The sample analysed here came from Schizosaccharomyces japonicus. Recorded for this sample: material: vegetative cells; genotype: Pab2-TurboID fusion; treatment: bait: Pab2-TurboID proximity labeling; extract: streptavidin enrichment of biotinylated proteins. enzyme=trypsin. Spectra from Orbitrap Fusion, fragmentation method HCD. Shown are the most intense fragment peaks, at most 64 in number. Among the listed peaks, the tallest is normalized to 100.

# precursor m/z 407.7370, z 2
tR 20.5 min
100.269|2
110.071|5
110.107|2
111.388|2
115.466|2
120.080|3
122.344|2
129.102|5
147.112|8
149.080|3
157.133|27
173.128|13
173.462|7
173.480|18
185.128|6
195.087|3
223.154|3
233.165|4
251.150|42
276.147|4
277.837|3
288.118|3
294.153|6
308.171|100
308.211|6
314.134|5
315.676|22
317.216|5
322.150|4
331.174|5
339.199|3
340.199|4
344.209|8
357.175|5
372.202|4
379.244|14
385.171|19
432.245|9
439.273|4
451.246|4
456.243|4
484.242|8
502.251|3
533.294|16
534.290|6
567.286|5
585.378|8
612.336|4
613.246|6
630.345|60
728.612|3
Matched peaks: 147.112 (y1 +K) | 317.216 (y3 +AV) | 432.245 (y4 +D) | 533.294 (y5 +T) | 630.345 (y6 +P) | 315.676 (y6^2+) | 185.128 (b2 +AL) | 129.102 (y1-18) | 612.336 (y6-18) | 157.133 (a2) | 288.118 (int TDA) | 314.134 (int PTD) | 385.171 (int PTDA) | 484.242 (int PTDAV)
What it could be:
1. ALPTDAVK, 0.99
Modified residues: none
Molecular formula: C36H63N9O12
Calculated mass: 813.4596 Da
Share of listed intensity explained: 38%
Bonds covered: 5 of 7
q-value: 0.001
Source protein: ATP-dependent RNA helicase eIF4A (tif1, B6K7Q6)
Residues: 156-163
Taxon: Schizosaccharomyces japonicus
Residues whose order the peaks leave open: A1-L2, A6-V7